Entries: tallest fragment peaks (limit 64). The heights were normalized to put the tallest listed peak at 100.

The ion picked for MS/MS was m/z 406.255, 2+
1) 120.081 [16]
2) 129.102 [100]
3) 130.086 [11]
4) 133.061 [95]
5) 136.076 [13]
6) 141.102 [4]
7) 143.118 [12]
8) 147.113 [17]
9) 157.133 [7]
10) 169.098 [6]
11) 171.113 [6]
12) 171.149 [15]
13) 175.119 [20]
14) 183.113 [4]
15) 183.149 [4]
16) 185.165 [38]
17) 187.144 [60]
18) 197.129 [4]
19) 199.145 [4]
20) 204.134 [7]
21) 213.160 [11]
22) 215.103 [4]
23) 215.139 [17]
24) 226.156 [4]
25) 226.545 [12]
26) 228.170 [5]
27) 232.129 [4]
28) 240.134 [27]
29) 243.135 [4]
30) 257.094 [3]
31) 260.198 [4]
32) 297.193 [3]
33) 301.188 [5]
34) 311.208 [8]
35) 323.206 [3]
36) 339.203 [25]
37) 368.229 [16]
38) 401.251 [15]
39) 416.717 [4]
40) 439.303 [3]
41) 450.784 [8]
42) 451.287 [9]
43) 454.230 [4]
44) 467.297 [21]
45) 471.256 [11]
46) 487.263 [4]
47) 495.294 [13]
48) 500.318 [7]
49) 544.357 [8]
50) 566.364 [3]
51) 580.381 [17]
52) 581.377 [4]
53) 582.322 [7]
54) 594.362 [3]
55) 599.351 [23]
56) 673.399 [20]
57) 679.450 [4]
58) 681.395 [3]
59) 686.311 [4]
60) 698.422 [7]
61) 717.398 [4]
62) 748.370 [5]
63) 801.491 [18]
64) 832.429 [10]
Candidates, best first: {"IVKPAAVN": "confident"}
Chemical formula: C37H66N10O10; Share of listed intensity explained: 36%; Bond coverage: 5 of 7; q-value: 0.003; Protein match: Probable tRNA sulfurtransferase (thiI, H9UAT2); Protein's organism: Fervidobacterium pennivorans; Observed mass: 810.495 Da
Peak labels: y1 133.061; a2 185.165; b2 213.160; y2-NH3 215.103; y2 232.129; internal PAA 240.134; internal KPA 297.193; internal PAAV 339.203; internal KPAA 368.229; y5-NH3 454.230; y5 471.256; b6 580.381; y6-NH3 582.322; y6 599.351; b7 679.450; y7-NH3 681.395; y7 698.422

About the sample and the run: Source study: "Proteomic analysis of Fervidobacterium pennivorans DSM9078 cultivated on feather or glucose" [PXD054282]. This one is from Fervidobacterium pennivorans DSM 9078. Experimental condition: strain: DSM 9078; genome: CP003260. Protein cleavage by trypsin. Tandem mass spectra were obtained on Orbitrap Exploris 480.